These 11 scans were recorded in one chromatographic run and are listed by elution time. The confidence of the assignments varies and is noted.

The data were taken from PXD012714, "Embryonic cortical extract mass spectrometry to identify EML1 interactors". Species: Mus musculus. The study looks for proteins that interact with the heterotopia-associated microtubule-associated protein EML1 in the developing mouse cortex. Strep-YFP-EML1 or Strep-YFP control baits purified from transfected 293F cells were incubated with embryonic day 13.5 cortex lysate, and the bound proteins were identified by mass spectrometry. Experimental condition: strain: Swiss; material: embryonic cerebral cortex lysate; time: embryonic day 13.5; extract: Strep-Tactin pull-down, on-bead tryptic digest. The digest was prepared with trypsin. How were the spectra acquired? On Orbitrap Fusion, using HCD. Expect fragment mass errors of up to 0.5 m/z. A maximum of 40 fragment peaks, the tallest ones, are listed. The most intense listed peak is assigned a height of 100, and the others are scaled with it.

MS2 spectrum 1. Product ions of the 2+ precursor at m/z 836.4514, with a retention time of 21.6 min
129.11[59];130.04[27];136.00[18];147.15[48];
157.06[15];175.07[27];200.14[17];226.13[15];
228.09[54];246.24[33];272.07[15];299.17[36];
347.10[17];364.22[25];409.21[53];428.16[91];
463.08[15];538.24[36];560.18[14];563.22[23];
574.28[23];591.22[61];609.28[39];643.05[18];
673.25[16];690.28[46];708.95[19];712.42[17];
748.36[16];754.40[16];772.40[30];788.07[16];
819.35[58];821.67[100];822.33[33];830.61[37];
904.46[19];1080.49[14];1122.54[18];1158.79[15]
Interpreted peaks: no ion series assigned
Likeliest peptide: unidentified

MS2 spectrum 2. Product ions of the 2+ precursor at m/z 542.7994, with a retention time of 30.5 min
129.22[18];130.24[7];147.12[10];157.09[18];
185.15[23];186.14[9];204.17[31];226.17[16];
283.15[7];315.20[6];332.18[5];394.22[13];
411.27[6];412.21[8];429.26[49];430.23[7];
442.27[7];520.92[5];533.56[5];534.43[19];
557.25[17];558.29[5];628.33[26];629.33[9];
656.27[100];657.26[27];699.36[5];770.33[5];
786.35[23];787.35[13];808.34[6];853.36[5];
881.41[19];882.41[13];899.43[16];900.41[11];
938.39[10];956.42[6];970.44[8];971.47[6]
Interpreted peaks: no ion series assigned
Likeliest peptide: not identified

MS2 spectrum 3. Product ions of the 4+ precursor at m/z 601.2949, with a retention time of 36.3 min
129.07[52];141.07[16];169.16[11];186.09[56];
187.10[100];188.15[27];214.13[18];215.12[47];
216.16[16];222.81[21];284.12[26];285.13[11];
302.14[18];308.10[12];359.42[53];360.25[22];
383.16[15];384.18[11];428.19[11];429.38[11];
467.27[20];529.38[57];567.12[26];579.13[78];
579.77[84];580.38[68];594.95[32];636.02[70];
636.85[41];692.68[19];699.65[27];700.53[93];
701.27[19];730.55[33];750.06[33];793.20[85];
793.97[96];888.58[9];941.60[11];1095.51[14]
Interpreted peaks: no ion series assigned
Likeliest peptide: none found

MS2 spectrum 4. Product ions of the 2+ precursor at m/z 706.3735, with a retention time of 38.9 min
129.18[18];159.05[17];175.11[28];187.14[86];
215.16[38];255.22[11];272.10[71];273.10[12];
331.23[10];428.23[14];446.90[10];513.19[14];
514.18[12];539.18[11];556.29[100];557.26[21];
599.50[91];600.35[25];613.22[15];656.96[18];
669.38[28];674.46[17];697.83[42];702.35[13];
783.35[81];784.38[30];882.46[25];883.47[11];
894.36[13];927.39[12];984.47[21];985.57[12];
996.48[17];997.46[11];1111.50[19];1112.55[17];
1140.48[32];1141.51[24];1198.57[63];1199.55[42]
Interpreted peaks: no ion series assigned
Likeliest peptide: unidentified

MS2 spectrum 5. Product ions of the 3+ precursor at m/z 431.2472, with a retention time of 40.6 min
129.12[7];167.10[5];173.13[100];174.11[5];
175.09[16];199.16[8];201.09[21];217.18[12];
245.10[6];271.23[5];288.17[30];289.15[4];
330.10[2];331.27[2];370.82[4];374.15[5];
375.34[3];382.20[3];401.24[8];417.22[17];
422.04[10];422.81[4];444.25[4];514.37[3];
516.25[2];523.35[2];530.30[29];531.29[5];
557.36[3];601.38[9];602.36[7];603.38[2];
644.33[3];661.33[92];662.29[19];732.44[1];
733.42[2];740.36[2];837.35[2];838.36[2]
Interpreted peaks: no ion series assigned
Likeliest peptide: no peptide assigned

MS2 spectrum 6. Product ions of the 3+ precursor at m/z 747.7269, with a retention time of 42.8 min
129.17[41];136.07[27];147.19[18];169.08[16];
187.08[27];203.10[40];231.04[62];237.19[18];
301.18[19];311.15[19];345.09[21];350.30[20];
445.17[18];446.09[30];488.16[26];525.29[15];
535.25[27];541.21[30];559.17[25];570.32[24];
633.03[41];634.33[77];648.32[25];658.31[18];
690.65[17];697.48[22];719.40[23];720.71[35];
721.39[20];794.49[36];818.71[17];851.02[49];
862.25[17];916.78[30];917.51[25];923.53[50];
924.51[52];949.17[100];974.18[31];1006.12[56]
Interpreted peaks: y1+ = 147.19, y14++ = 720.71, y15++ = 794.49, y16++ = 851.02, y18++ = 949.17, y18+++ = 633.03, y19++ = 1006.12, b2+ = 231.04, b3+ = 345.09, b5+ = 541.21, y1-H2O+ = 129.17, a2+ = 203.10
Likeliest peptide: TENPVIM[+15.9949]GLSSQNGQLRGPVK
How sure: probable, 90%
Monoisotopic mass: 2240.1583 Da
Intensity explained: 42%
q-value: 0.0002

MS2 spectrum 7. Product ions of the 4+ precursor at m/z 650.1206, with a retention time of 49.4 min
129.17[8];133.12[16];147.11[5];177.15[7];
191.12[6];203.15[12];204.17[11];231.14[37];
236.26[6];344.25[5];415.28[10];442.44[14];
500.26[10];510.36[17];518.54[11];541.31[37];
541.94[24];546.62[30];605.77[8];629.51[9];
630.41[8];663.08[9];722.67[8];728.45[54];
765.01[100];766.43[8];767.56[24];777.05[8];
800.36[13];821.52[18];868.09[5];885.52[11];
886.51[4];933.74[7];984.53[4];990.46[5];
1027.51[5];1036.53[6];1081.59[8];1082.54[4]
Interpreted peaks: no ion series assigned
Likeliest peptide: no confident match

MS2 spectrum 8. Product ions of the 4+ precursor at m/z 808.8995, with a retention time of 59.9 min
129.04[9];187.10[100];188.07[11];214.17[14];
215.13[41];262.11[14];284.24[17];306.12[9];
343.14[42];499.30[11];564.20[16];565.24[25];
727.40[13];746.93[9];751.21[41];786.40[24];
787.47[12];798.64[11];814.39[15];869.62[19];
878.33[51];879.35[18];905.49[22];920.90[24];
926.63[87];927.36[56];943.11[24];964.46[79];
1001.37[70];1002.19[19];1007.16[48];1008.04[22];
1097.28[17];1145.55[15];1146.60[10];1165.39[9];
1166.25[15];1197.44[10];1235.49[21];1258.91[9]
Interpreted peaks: no ion series assigned
Likeliest peptide: no peptide assigned

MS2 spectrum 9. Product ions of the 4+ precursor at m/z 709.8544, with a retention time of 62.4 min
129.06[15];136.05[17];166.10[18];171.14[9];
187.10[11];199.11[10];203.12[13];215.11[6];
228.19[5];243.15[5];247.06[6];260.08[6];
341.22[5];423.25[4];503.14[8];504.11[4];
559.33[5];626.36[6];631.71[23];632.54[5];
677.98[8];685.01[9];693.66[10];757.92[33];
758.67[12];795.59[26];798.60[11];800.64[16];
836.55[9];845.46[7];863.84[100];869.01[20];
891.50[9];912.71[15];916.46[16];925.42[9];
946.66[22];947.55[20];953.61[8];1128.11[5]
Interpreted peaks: no ion series assigned
Likeliest peptide: no peptide assigned

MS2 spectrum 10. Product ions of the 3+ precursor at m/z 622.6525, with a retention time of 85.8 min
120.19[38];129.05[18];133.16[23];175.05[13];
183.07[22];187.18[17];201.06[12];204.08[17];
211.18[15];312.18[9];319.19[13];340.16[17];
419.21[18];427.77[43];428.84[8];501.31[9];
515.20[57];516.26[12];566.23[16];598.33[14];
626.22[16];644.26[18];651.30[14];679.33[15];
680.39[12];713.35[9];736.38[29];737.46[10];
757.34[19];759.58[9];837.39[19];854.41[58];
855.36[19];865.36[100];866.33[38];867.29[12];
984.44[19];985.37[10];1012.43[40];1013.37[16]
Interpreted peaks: y1+ = 175.05, y9++ = 501.31, b4+ = 419.21, b5+ = 566.23, b6+ = 679.33, b7+ = 736.38, b8+ = 865.36, a6+ or y12++ = 651.30, b16-H2O++ or a8+ = 837.39, b7+ M+1 = 737.46, b8+ M+1 = 866.33
Likeliest peptide: STETM[+15.9949]IGEMINLGLKGR
How sure: probable, 90%
Monoisotopic mass: 1864.9387 Da
Intensity explained: 32%
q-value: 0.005

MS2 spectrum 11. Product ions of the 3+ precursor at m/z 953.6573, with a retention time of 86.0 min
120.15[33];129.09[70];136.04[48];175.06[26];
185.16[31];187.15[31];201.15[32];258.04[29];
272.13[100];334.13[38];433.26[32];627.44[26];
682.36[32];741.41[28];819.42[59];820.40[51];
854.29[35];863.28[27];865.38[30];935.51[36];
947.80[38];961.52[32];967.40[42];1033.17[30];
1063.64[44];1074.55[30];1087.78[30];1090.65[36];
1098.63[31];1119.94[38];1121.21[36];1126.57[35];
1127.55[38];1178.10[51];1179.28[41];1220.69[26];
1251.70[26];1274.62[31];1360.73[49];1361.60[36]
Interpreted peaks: no ion series assigned
Likeliest peptide: no confident match